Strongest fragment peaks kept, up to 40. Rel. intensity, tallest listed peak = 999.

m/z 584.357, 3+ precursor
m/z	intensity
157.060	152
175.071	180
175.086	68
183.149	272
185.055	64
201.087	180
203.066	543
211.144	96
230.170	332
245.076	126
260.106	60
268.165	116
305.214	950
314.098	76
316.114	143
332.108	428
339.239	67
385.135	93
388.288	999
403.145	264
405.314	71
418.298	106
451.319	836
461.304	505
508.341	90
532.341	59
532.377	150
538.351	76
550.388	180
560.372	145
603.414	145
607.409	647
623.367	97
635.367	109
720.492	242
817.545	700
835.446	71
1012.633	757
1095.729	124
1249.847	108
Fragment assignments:
451.319  y1 +K(tmtpro)
550.388  y2 +V
607.409  y3 +G
720.492  y4 +L
817.545  y5 +P
1249.847  y6 +K(tmtpro)
203.066  b2 +SD
332.108  b3 +E
403.145  b4 +A
532.377  y2-H2O
185.055  b2-H2O
314.098  b3-H2O
385.135  b4-H2O
175.071  a2
183.149  internal PL-CO
201.087  internal EA
211.144  internal PL
245.076  internal DE
268.165  internal PLG
316.114  internal DEA
603.414  internal AVK(tmtpro)
305.214  cleaved tag
ID: SDEAVK(tmtpro)PLGVK(tmtpro) (99%)
Modified residues: a TMTpro tag on K6 and a TMTpro tag on K11
Molecular formula: C66[13C]14H137N15[15N]4O23
Calculated monoisotopic mass: 1750.0486 Da
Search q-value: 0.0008
Protein: Fatty acid synthase (Fasn, P19096)
Location: 523-533
Protein's organism: Mus musculus

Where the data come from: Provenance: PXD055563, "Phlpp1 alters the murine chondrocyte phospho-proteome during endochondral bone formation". The sample originates from Mus musculus. Sample details: material: chondrocytes; extract: total protein (unenriched); fraction: 04. The proteins underwent trypsin digestion. Instrument: Orbitrap Fusion Lumos.